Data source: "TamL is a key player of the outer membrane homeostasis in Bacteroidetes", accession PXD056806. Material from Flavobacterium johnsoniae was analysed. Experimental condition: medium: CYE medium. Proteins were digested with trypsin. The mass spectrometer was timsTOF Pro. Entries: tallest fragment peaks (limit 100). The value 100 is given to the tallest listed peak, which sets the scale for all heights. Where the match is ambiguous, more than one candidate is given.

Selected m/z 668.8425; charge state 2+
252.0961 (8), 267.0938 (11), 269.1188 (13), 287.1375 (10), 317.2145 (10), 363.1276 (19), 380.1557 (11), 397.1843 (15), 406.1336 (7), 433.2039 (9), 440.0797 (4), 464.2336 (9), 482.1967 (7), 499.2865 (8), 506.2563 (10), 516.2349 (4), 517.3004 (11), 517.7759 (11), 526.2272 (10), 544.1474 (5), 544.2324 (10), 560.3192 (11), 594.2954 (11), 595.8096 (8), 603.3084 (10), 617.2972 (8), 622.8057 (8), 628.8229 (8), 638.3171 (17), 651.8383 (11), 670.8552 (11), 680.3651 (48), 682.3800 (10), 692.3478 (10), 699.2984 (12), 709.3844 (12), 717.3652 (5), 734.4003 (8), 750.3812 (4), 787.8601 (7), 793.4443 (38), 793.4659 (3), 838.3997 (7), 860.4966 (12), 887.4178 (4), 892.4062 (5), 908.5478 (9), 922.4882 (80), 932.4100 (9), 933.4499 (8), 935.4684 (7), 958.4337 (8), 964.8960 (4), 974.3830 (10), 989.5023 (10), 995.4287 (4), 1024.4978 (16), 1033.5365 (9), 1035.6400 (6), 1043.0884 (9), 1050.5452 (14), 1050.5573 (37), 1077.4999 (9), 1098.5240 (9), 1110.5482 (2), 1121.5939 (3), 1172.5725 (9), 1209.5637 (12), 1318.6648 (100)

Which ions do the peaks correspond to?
[(287.1375, "b4"), (317.2145, "y3"), (397.1843, "b5-H2O"), (499.2865, "y5-H2O"), (517.3004, "y5"), (526.2272, "b6-H2O"), (544.2324, "b6"), (603.3084, "y11-NH3^2"), (680.3651, "y6"), (793.4443, "y7"), (922.4882, "y8"), (932.4100, "b9-NH3"), (1033.5365, "y9-NH3"), (1050.5452, "y9"), (1077.4999, "b11"), (1121.5939, "y10"), (1172.5725, "b12-H2O")]

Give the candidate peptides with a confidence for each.
GGTAQELYEAGIK
Assignment confidence: firm
Other possibilities: none close

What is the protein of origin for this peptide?
Susd and RagB outer membrane lipoprotein (SAMN05444388_10227, A0A1M5IBB6), residues 368 to 380.

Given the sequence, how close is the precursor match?
That is an error of +2.5 ppm, since the calculated m/z is 668.8408.

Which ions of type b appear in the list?
b4, b6 and b11.